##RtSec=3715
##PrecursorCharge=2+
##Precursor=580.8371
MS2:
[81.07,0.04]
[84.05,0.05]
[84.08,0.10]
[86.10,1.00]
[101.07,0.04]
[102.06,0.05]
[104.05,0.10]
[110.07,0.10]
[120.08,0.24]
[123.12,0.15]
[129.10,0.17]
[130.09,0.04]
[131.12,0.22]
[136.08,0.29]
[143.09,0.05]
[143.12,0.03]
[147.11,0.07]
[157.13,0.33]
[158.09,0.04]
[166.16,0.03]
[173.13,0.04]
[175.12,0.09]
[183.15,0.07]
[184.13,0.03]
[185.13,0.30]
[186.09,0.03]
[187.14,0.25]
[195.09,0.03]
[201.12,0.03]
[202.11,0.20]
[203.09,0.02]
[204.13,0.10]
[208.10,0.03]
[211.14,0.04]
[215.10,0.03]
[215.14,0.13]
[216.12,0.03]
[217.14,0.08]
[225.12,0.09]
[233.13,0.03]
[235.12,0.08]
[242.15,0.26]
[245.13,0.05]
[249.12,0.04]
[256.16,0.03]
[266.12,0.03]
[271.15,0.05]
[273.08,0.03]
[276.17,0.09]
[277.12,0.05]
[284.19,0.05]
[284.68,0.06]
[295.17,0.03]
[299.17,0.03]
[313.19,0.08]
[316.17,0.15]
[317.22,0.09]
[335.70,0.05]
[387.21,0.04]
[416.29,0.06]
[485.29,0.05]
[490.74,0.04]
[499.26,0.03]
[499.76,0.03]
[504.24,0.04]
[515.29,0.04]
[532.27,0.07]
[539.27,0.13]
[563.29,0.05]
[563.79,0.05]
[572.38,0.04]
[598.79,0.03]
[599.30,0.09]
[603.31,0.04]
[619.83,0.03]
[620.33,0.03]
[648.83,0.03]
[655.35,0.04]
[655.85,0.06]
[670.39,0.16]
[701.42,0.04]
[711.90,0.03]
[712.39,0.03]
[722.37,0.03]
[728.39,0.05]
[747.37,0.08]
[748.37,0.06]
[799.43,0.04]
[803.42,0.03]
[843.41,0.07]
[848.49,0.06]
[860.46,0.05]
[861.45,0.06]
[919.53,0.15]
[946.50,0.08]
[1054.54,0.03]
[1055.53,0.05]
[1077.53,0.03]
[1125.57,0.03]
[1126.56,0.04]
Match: LQAFEGVVIGK
How sure: very strong, 99%
Modified residues: none | Monoisotopic mass: 1159.6601 Da | Matched intensity: 34%
Interpreted peaks: 84.05 [immonium E-H2O], 84.08 [immonium K-NH3], 86.10 [immonium L/I], 101.07 [immonium Q], 102.06 [immonium E], 120.08 [immonium F], 129.10 [y1-H2O+], 130.09 [y1-NH3+], 147.11 [y1+], 204.13 [y2+], 225.12 [b2-NH3+], 242.15 [b2+], 256.16 [internal GVV], 313.19 [b3+], 317.22 [y3+], 416.29 [y4+], 515.29 [y10-H2O++], 572.38 [y6+], 701.42 [y7+], 848.49 [y8+], 919.53 [y9+]
Looks chimeric with: IAMLAIAGHLTQQNTR, 3+, precursor 579.99. Ions: 175.12 [y1+], 185.13 [b2+], 276.17 [y2+], 316.17 [b3+], 747.37 [y6+], 860.46 [y7+], 1054.54 [y9+], 1125.57 [y10+]

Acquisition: Proteins were digested with trypsin. The measurements used Q Exactive HF-X as the mass spectrometer and HCD for fragmentation.